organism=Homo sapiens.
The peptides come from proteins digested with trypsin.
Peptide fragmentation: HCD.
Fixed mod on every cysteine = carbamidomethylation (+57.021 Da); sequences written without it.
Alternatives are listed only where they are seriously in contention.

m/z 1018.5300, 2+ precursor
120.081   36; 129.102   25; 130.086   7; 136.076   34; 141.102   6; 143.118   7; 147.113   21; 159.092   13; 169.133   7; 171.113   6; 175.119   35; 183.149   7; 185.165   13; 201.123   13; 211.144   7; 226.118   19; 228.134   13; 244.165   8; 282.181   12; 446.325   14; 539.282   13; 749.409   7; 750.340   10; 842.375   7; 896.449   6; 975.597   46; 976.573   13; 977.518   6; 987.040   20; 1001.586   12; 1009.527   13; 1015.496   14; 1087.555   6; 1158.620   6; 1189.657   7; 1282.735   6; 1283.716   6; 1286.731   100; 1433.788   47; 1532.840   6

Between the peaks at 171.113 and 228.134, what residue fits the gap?
The gap is 57.021, which matches glycine (G), residue mass 57.021.

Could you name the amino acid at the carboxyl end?
Lysine, symbol K.

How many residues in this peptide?
Length: 17 residues.

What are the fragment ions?
y_10 1286.731 | y_11 1433.788 | imm(F) 120.081 | imm(Y) 136.076 | y_1-H2O 129.102 | y_1 147.113 | imm(W) 159.092 | b_6-CH4SO 539.282 | p-H2O²⁺ 1009.527 | b_3 228.134 | b_7 750.340 | y_1-NH3 130.086 | y_9 1189.657 | y_5 749.409 | a_2 143.118 | y_12 1532.840 | y_14-NH3²⁺ 896.449 | b_2 171.113

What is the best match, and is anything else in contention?
- GLGM(ox)EVFPVDLIYRPWK	high

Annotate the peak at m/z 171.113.
m/z 171.113: b_2, the first 2 residues (GL), charge 1+.

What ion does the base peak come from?
The identity of the m/z 1286.731 peak is y_10: the last 10 residues (PVDLIYRPWK), charge 1+.